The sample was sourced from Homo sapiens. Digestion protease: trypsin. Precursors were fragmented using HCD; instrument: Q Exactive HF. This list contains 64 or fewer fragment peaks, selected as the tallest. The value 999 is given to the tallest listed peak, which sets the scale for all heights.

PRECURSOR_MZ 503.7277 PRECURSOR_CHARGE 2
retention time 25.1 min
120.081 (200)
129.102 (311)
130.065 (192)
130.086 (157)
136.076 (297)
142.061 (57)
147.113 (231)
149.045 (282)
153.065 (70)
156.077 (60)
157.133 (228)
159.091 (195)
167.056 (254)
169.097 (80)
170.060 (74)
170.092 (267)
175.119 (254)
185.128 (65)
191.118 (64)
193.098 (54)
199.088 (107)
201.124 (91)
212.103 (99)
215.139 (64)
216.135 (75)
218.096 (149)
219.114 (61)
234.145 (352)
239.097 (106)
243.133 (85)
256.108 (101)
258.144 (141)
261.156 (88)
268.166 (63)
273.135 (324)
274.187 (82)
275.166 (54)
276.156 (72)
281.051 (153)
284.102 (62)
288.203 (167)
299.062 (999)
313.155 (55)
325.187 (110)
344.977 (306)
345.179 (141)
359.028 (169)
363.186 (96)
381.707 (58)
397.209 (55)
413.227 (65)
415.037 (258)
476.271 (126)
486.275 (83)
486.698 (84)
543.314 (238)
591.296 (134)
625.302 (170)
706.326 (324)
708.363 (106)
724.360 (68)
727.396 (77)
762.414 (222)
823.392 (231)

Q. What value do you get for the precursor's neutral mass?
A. From (m/z − 1.00728) × 2 we get 1005.441 Da.

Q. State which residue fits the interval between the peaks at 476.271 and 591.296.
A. A residue mass of 115.027, that of aspartate (D), matches the observed gap of 115.025.

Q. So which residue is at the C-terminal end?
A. Lysine, i.e. K.

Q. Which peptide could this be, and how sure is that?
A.
1. NWDDIESK - confident, 99%

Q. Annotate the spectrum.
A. {"147.113": "y1", "234.145": "y2", "363.186": "y3", "476.271": "y4", "591.296": "y5", "706.326": "y6", "129.102": "y1-H2O", "130.086": "y1-NH3", "216.135": "y2-H2O", "345.179": "y3-H2O", "284.102": "b2-NH3", "273.135": "a2", "159.091": "immonium W"}

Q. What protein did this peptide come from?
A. Centrosomal protein of 170 kDa (CEP170, Q5SW79), residues 1449 to 1456; the same sequence is also encoded elsewhere (other genes: 1).

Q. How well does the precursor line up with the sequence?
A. Taking 503.7274 as the calculated m/z, the error equals +0.5 ppm.